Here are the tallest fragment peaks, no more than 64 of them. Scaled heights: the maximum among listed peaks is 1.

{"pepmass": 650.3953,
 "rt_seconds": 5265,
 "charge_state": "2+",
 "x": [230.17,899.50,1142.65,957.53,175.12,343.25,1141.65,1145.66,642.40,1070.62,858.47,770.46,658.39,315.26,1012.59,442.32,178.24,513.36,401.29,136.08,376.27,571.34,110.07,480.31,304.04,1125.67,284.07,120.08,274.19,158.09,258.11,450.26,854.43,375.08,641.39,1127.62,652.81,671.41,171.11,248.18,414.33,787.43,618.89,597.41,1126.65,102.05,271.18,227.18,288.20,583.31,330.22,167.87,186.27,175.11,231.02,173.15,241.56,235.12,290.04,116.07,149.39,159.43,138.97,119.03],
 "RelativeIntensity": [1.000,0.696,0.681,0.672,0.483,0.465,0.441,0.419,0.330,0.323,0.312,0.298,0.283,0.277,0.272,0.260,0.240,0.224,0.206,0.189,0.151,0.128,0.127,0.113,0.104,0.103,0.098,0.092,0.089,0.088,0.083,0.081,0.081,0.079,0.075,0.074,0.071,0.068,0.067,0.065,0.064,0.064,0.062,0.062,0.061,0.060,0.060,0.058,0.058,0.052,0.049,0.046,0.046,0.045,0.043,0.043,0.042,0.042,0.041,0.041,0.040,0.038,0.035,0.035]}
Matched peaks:
mz,ion
102.05,imm E
158.09,y1-NH3
171.11,internal VA
175.12,y1
227.18,internal LI
230.17,tag ion
258.11,internal EQ
271.18,y2-NH3
288.20,y2
315.26,a1
343.25,b1
401.29,y3
414.33,a2
442.32,b2
513.36,b3
641.39,parent-H2O^2
642.40,b4
658.39,y5
770.46,b5
787.43,y6
858.47,y7
899.50,b6
957.53,y8
1012.59,b7
1125.67,b8
Call: [+229.1629]-LVAEQELIR - 0.99
PTMs: a TMT 6/10/11-plex tag on the N-terminus
Precursor error: -0.0 ppm
Intensity explained: 59%
Bond coverage: 8 of 8
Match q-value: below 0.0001
Species: Felis catus
Measured neutral mass: 1298.776 Da
Stretches of unproven order: none

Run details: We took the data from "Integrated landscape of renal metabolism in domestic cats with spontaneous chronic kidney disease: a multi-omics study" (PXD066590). Derived from Felis catus. Sample details: material: kidney cortex. Proteins were digested with trypsin. Data were collected on Orbitrap Fusion Lumos.